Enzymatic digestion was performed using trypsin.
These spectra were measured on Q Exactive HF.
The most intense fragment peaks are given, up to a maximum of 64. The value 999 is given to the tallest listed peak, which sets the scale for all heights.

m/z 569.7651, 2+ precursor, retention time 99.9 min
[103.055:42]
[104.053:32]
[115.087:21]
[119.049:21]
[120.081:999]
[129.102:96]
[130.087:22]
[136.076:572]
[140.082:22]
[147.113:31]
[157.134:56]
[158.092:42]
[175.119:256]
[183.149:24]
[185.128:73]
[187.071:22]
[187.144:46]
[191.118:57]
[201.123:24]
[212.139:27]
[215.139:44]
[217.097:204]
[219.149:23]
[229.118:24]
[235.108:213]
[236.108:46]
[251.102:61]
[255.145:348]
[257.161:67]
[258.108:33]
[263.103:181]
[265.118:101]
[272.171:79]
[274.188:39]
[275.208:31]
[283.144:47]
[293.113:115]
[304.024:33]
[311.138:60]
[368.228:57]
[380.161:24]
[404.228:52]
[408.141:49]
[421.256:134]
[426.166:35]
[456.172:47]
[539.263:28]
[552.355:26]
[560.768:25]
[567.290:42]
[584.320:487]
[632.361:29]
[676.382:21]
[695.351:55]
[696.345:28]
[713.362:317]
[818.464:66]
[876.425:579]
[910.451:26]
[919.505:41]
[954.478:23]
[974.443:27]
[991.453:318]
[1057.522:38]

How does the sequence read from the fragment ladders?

The uncharged mass of the precursor at m/z 569.7651 (2+) is 1137.516 Da.

y ions, from the C-terminus, starting at water plus a proton (19.018):
y1 175.119: +156.101 = R
y2 274.188: +99.069 = V
y3 421.256: +147.068 = F
y4 584.320: +163.064 = Y
y5 713.362: +129.042 = E
y6 876.425: +163.063 = Y
y7 991.453: +115.028 = D
Last y ion to MH+: 147.07 = F

b-ion ladder, read starting at the N-terminus, from a single proton (1.007):
b2 263.103: +262.096 = a mass that would fit D + F, or M + M
b3 426.166: +163.063 = Y

It matches FDYEYFVR, which is 1137.513 Da by calculation.

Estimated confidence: very high
Identified fragments:
* 120.081 = imm F
* 136.076 = imm Y
* 158.092 = y1-NH3
* 175.119 = y1
* 235.108 = a2
* 257.161 = y2-NH3
* 263.103 = b2
* 265.118 = internal YE-CO
* 274.188 = y2
* 283.144 = internal YF-CO
* 293.113 = internal YE
* 311.138 = internal YF
* 404.228 = y3-NH3
* 408.141 = internal DYE
* 421.256 = y3
* 426.166 = b3
* 567.290 = y4-NH3
* 584.320 = y4
* 695.351 = y5-H2O
* 713.362 = y5
* 876.425 = y6
* 991.453 = y7